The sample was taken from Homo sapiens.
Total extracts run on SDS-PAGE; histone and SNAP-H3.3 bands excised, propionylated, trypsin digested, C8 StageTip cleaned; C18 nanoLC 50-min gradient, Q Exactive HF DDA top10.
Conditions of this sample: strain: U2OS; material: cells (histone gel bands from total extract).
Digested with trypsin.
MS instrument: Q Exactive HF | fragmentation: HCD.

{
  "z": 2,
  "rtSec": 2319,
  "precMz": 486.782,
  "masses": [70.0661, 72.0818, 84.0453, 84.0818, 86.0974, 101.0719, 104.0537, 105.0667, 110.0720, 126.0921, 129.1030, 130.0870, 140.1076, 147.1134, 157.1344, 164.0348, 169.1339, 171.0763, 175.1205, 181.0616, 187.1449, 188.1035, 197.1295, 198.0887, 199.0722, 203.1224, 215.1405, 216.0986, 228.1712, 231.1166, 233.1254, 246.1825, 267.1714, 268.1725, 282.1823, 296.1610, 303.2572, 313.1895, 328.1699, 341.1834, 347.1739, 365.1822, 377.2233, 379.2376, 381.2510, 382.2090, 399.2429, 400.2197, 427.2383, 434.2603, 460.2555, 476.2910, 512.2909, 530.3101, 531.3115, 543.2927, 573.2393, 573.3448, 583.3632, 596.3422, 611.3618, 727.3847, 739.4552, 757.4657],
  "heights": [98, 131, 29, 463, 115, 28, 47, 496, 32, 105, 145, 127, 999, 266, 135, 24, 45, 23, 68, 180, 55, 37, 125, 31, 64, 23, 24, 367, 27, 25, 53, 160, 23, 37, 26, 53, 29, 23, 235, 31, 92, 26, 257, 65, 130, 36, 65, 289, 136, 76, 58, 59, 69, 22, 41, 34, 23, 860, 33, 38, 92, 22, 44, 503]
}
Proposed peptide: SQK[Propionyl]PVMVK
P(correct): 90%
PTMs: propionylation on K3; Formula: C43H77N11O12S; Calculated monoisotopic mass: 971.5474 Da; Matched intensity: 62%; Bonds covered: 6 of 7; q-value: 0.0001; Organism: Homo sapiens; Observed mass: 971.549 Da; Stretches of unproven order: S1-Q2
Labelled peaks: 147.1134: y1; 246.1825: y2; 377.2233: y3; 476.2910: y4; 573.3448: y5; 757.4657: y6; 379.2376: y6²⁺; 216.0986: b2; 400.2197: b3; 596.3422: b5; 727.3847: b6; 129.1030: y1-H2O; 130.0870: y1-NH3; 228.1712: y2-H2O; 198.0887: b2-H2O; 199.0722: b2-NH3; 382.2090: b3-H2O; 188.1035: a2; 169.1339: internal PV-CO; 197.1295: internal PV; 203.1224: internal VM-CO; 231.1166: internal VM; 282.1823: internal K[Propionyl]P; 313.1895: internal QK[Propionyl]; 328.1699: internal PVM; 381.2510: internal K[Propionyl]PV; 427.2383: internal PVMV; 512.2909: internal K[Propionyl]PVM; 70.0661: P immonium; 72.0818: V immonium; 84.0453: Q-NH3 immonium; 84.0818: K-NH3 immonium; 101.0719: Q immonium; 104.0537: M immonium